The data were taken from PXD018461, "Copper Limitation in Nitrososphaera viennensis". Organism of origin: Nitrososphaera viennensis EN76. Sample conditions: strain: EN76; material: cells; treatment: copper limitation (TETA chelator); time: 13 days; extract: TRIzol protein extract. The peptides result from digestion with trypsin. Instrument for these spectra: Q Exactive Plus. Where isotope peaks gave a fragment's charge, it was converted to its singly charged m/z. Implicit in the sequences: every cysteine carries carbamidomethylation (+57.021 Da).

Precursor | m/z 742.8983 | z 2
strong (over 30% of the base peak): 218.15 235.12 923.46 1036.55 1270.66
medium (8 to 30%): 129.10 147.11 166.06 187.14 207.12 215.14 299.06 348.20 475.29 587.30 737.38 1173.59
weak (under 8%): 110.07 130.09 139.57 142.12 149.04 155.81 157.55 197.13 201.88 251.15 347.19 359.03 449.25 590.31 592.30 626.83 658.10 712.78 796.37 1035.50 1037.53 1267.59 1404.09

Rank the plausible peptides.
ITPHLWFDKEAK (very strong, 99%)

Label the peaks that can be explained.
y1 +K 147.11
y2 +A 218.15
y3 +E 347.19
y4 +K 475.29
y5 +D 590.31
y6 +F 737.38
y7 +W 923.46
y8 +L 1036.55
y9 +H 1173.59
y9^2 587.30
y10 +P 1270.66
b2 +IT 215.14
b4 +PH 449.25
y1-18 129.10
y1-17 130.09
y10-18^2 626.83
b2-18 197.13
a2 187.14
internal PH-28 207.12
internal PH 235.12
internal HL 251.15
internal PHL 348.20
imm(H) 110.07

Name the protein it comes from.
3-demethylubiquinone-9 3-methyltransferase (NVIE_028870, A0A060HVT4), residues 9 to 20.